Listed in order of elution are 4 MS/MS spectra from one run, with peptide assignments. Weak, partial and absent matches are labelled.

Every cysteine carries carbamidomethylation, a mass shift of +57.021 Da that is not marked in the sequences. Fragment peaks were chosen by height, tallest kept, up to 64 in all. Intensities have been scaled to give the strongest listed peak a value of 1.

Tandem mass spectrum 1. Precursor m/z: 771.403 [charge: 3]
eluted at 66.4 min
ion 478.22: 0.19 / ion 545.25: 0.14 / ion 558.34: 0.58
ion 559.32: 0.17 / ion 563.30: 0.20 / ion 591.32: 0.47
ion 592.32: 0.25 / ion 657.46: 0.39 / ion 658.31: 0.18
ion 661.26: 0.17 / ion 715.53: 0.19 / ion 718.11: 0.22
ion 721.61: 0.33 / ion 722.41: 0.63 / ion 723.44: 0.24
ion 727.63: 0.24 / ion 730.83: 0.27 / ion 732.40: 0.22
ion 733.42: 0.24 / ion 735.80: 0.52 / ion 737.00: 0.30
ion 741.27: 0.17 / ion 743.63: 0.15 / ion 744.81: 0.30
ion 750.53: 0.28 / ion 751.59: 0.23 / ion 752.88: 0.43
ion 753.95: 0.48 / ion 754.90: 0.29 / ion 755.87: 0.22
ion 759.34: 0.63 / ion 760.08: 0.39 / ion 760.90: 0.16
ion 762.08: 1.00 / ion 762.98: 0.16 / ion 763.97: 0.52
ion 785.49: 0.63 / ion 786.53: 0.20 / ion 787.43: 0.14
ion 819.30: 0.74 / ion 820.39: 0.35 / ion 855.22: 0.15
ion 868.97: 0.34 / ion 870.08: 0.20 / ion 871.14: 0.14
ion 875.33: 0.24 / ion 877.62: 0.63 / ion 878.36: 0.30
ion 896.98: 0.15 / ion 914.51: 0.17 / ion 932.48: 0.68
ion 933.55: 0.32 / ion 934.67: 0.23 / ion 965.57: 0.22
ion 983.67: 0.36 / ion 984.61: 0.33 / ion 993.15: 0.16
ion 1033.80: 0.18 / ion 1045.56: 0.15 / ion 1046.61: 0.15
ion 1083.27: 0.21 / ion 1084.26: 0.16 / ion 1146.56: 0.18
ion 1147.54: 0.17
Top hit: YGTGAISGYLSQDNVQVGGVVVK picked at isotope +1
Conf.: 0.90
Other contenders: none in contention
Fragment assignments:
ion 478.22: 0.19 "?" / ion 545.25: 0.14 "b6-H2O" / ion 558.34: 0.58 "y6"
ion 559.32: 0.17 "y6 M+1" / ion 563.30: 0.20 "b6" / ion 591.32: 0.47 "?"
ion 592.32: 0.25 "?" / ion 657.46: 0.39 "y7" / ion 658.31: 0.18 "y7 M+1"
ion 661.26: 0.17 "?" / ion 715.53: 0.19 "?" / ion 718.11: 0.22 "?"
ion 721.61: 0.33 "y14^2" / ion 722.41: 0.63 "?" / ion 723.44: 0.24 "?"
ion 727.63: 0.24 "?" / ion 730.83: 0.27 "?" / ion 732.40: 0.22 "?"
ion 733.42: 0.24 "?" / ion 735.80: 0.52 "?" / ion 737.00: 0.30 "?"
ion 741.27: 0.17 "?" / ion 743.63: 0.15 "?" / ion 744.81: 0.30 "?"
ion 750.53: 0.28 "?" / ion 751.59: 0.23 "?" / ion 752.88: 0.43 "?"
ion 753.95: 0.48 "?" / ion 754.90: 0.29 "?" / ion 755.87: 0.22 "?"
ion 759.34: 0.63 "?" / ion 760.08: 0.39 "?" / ion 760.90: 0.16 "?"
ion 762.08: 1.00 "?" / ion 762.98: 0.16 "?" / ion 763.97: 0.52 "b15^2"
ion 785.49: 0.63 "y8" / ion 786.53: 0.20 "y8 M+1" / ion 787.43: 0.14 "?"
ion 819.30: 0.74 "?" / ion 820.39: 0.35 "?" / ion 855.22: 0.15 "?"
ion 868.97: 0.34 "?" / ion 870.08: 0.20 "?" / ion 871.14: 0.14 "?"
ion 875.33: 0.24 "y17^2" / ion 877.62: 0.63 "b17^2" / ion 878.36: 0.30 "?"
ion 896.98: 0.15 "?" / ion 914.51: 0.17 "?" / ion 932.48: 0.68 "?"
ion 933.55: 0.32 "?" / ion 934.67: 0.23 "?" / ion 965.57: 0.22 "b10-H2O"
ion 983.67: 0.36 "b10 or b20^2" / ion 984.61: 0.33 "?" / ion 993.15: 0.16 "?"
ion 1033.80: 0.18 "b21^2" / ion 1045.56: 0.15 "?" / ion 1046.61: 0.15 "?"
ion 1083.27: 0.21 "b22^2" / ion 1084.26: 0.16 "?" / ion 1146.56: 0.18 "?"
ion 1147.54: 0.17 "?"

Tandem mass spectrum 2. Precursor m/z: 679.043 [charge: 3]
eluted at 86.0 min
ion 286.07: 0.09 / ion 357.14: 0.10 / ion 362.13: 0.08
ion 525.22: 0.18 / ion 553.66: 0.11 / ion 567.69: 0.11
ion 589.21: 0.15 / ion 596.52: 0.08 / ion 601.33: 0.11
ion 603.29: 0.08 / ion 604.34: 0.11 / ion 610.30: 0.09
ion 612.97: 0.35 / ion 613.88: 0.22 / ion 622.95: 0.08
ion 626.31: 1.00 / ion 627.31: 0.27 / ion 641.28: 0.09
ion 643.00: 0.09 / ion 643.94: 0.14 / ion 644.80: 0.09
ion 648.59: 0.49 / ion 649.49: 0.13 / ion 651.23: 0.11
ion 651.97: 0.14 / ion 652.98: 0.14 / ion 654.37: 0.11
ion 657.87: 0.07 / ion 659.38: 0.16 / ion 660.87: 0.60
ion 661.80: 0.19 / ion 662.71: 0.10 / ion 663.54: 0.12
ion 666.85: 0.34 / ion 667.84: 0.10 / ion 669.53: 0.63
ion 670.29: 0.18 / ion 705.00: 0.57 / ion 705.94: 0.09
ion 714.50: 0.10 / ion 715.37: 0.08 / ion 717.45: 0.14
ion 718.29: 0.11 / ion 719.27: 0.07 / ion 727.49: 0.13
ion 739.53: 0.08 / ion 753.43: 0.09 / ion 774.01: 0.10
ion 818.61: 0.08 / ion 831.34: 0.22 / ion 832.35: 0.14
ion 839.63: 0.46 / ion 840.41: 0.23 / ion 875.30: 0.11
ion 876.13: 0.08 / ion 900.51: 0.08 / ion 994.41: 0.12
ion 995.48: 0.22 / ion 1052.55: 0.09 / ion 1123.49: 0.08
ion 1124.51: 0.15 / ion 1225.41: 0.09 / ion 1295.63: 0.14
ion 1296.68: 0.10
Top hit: DGLAPASLDTILGALPPPTSK picked at isotope +1
Conf.: 0.80
Other contenders: none in contention
Fragment assignments:
ion 286.07: 0.09 "b3" / ion 357.14: 0.10 "b4" / ion 362.13: 0.08 "?"
ion 525.22: 0.18 "b6" / ion 553.66: 0.11 "?" / ion 567.69: 0.11 "?"
ion 589.21: 0.15 "?" / ion 596.52: 0.08 "?" / ion 601.33: 0.11 "?"
ion 603.29: 0.08 "?" / ion 604.34: 0.11 "?" / ion 610.30: 0.09 "?"
ion 612.97: 0.35 "b13^2" / ion 613.88: 0.22 "?" / ion 622.95: 0.08 "?"
ion 626.31: 1.00 "y6" / ion 627.31: 0.27 "y6 M+1" / ion 641.28: 0.09 "?"
ion 643.00: 0.09 "?" / ion 643.94: 0.14 "?" / ion 644.80: 0.09 "?"
ion 648.59: 0.49 "b14^2" / ion 649.49: 0.13 "?" / ion 651.23: 0.11 "?"
ion 651.97: 0.14 "?" / ion 652.98: 0.14 "?" / ion 654.37: 0.11 "?"
ion 657.87: 0.07 "?" / ion 659.38: 0.16 "?" / ion 660.87: 0.60 "?"
ion 661.80: 0.19 "?" / ion 662.71: 0.10 "?" / ion 663.54: 0.12 "?"
ion 666.85: 0.34 "?" / ion 667.84: 0.10 "?" / ion 669.53: 0.63 "?"
ion 670.29: 0.18 "?" / ion 705.00: 0.57 "b15^2" / ion 705.94: 0.09 "?"
ion 714.50: 0.10 "?" / ion 715.37: 0.08 "?" / ion 717.45: 0.14 "?"
ion 718.29: 0.11 "?" / ion 719.27: 0.07 "?" / ion 727.49: 0.13 "?"
ion 739.53: 0.08 "y7" / ion 753.43: 0.09 "b16^2" / ion 774.01: 0.10 "?"
ion 818.61: 0.08 "?" / ion 831.34: 0.22 "?" / ion 832.35: 0.14 "?"
ion 839.63: 0.46 "y17^2" / ion 840.41: 0.23 "?" / ion 875.30: 0.11 "y18^2"
ion 876.13: 0.08 "?" / ion 900.51: 0.08 "?" / ion 994.41: 0.12 "?"
ion 995.48: 0.22 "?" / ion 1052.55: 0.09 "?" / ion 1123.49: 0.08 "?"
ion 1124.51: 0.15 "?" / ion 1225.41: 0.09 "?" / ion 1295.63: 0.14 "b14"
ion 1296.68: 0.10 "b14 M+1"

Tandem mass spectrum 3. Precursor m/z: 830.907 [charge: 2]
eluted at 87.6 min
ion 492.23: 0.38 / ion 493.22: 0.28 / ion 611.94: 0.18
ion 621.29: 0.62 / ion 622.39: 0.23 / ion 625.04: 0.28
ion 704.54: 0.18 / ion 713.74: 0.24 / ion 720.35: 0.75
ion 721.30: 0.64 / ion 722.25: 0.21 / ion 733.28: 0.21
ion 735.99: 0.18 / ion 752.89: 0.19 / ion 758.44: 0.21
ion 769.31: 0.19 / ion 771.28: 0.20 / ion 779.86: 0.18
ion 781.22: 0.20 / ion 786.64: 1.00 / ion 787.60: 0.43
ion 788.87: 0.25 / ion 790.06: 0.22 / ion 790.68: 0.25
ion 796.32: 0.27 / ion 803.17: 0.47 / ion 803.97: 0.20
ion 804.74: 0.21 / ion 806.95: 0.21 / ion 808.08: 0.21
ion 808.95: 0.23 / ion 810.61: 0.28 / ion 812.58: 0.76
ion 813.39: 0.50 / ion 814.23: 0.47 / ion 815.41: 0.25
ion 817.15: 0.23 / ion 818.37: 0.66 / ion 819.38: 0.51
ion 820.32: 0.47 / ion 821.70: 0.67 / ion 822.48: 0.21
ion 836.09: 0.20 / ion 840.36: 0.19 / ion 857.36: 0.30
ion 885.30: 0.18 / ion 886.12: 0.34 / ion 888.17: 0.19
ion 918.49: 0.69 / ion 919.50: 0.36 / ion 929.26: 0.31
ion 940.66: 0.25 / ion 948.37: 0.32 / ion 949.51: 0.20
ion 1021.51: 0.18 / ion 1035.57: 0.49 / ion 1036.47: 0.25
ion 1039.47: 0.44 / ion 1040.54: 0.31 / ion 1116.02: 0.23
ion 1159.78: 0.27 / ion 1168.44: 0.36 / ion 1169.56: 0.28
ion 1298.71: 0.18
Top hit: SFQYVSDLVEGLM(ox)R picked at isotope +1
Conf.: 0.99
Other contenders: none in contention
Fragment assignments:
ion 492.23: 0.38 "y4" / ion 493.22: 0.28 "?" / ion 611.94: 0.18 "?"
ion 621.29: 0.62 "y5" / ion 622.39: 0.23 "y5 M+1" / ion 625.04: 0.28 "?"
ion 704.54: 0.18 "?" / ion 713.74: 0.24 "?" / ion 720.35: 0.75 "y6"
ion 721.30: 0.64 "?" / ion 722.25: 0.21 "?" / ion 733.28: 0.21 "?"
ion 735.99: 0.18 "?" / ion 752.89: 0.19 "?" / ion 758.44: 0.21 "?"
ion 769.31: 0.19 "?" / ion 771.28: 0.20 "?" / ion 779.86: 0.18 "?"
ion 781.22: 0.20 "?" / ion 786.64: 1.00 "?" / ion 787.60: 0.43 "?"
ion 788.87: 0.25 "?" / ion 790.06: 0.22 "?" / ion 790.68: 0.25 "?"
ion 796.32: 0.27 "?" / ion 803.17: 0.47 "?" / ion 803.97: 0.20 "?"
ion 804.74: 0.21 "?" / ion 806.95: 0.21 "?" / ion 808.08: 0.21 "?"
ion 808.95: 0.23 "?" / ion 810.61: 0.28 "?" / ion 812.58: 0.76 "?"
ion 813.39: 0.50 "?" / ion 814.23: 0.47 "?" / ion 815.41: 0.25 "?"
ion 817.15: 0.23 "?" / ion 818.37: 0.66 "?" / ion 819.38: 0.51 "?"
ion 820.32: 0.47 "?" / ion 821.70: 0.67 "precursor-H2O^2" / ion 822.48: 0.21 "?"
ion 836.09: 0.20 "?" / ion 840.36: 0.19 "?" / ion 857.36: 0.30 "?"
ion 885.30: 0.18 "?" / ion 886.12: 0.34 "?" / ion 888.17: 0.19 "?"
ion 918.49: 0.69 "?" / ion 919.50: 0.36 "?" / ion 929.26: 0.31 "?"
ion 940.66: 0.25 "?" / ion 948.37: 0.32 "y8" / ion 949.51: 0.20 "y8 M+1"
ion 1021.51: 0.18 "b9-H2O" / ion 1035.57: 0.49 "y9" / ion 1036.47: 0.25 "y9 M+1"
ion 1039.47: 0.44 "b9" / ion 1040.54: 0.31 "b9 M+1" / ion 1116.02: 0.23 "?"
ion 1159.78: 0.27 "?" / ion 1168.44: 0.36 "b10" / ion 1169.56: 0.28 "b10 M+1"
ion 1298.71: 0.18 "?"

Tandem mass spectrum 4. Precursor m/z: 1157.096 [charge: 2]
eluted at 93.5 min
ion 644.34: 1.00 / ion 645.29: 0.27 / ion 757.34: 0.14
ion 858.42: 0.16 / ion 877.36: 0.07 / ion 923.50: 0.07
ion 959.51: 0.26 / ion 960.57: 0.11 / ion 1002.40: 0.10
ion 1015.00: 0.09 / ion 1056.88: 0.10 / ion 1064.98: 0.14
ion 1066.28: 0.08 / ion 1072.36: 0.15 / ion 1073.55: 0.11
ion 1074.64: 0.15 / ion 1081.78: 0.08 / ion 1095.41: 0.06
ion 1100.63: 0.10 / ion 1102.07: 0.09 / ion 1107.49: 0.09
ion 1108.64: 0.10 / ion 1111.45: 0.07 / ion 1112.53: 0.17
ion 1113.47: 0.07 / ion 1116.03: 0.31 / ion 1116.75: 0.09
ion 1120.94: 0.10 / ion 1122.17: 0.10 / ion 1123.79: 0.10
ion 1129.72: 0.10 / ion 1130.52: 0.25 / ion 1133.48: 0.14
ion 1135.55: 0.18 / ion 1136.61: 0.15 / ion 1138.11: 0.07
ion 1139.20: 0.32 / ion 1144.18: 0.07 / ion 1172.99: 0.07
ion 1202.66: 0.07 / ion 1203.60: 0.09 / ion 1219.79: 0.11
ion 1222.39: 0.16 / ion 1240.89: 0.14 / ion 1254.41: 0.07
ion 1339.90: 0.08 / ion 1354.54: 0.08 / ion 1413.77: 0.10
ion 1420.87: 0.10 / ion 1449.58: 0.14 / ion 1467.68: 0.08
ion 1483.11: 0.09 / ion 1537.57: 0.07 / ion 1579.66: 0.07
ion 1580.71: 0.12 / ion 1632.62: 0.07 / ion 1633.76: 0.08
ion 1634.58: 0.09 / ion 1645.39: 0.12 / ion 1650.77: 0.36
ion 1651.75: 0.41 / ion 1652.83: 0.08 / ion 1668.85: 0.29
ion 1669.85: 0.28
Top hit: FTASAIAACFAEITTIPLDTAK picked at isotope +1
Conf.: 0.90
Other contenders: none in contention
Fragment assignments:
ion 644.34: 1.00 "y6" / ion 645.29: 0.27 "y6 M+1" / ion 757.34: 0.14 "y7"
ion 858.42: 0.16 "y8" / ion 877.36: 0.07 "?" / ion 923.50: 0.07 "?"
ion 959.51: 0.26 "y9" / ion 960.57: 0.11 "y9 M+1" / ion 1002.40: 0.10 "?"
ion 1015.00: 0.09 "?" / ion 1056.88: 0.10 "?" / ion 1064.98: 0.14 "?"
ion 1066.28: 0.08 "?" / ion 1072.36: 0.15 "?" / ion 1073.55: 0.11 "?"
ion 1074.64: 0.15 "?" / ion 1081.78: 0.08 "?" / ion 1095.41: 0.06 "?"
ion 1100.63: 0.10 "?" / ion 1102.07: 0.09 "?" / ion 1107.49: 0.09 "?"
ion 1108.64: 0.10 "?" / ion 1111.45: 0.07 "b11" / ion 1112.53: 0.17 "?"
ion 1113.47: 0.07 "?" / ion 1116.03: 0.31 "?" / ion 1116.75: 0.09 "?"
ion 1120.94: 0.10 "?" / ion 1122.17: 0.10 "?" / ion 1123.79: 0.10 "?"
ion 1129.72: 0.10 "?" / ion 1130.52: 0.25 "?" / ion 1133.48: 0.14 "?"
ion 1135.55: 0.18 "?" / ion 1136.61: 0.15 "?" / ion 1138.11: 0.07 "?"
ion 1139.20: 0.32 "?" / ion 1144.18: 0.07 "?" / ion 1172.99: 0.07 "?"
ion 1202.66: 0.07 "?" / ion 1203.60: 0.09 "?" / ion 1219.79: 0.11 "?"
ion 1222.39: 0.16 "?" / ion 1240.89: 0.14 "?" / ion 1254.41: 0.07 "?"
ion 1339.90: 0.08 "?" / ion 1354.54: 0.08 "?" / ion 1413.77: 0.10 "?"
ion 1420.87: 0.10 "?" / ion 1449.58: 0.14 "?" / ion 1467.68: 0.08 "?"
ion 1483.11: 0.09 "?" / ion 1537.57: 0.07 "b15-H2O" / ion 1579.66: 0.07 "y14"
ion 1580.71: 0.12 "?" / ion 1632.62: 0.07 "?" / ion 1633.76: 0.08 "y15-NH3"
ion 1634.58: 0.09 "y15-NH3 M+1" / ion 1645.39: 0.12 "?" / ion 1650.77: 0.36 "y15"
ion 1651.75: 0.41 "?" / ion 1652.83: 0.08 "?" / ion 1668.85: 0.29 "b16"
ion 1669.85: 0.28 "b16 M+1"

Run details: Only two runs are present: one labelled as a control and one labelled 'PDSSalt', probably a salt treatment or a different sample type. Digestion enzyme: trypsin. Note that fragmentation was by CID. Fragments were measured at unit resolution, so match them within 0.5 m/z.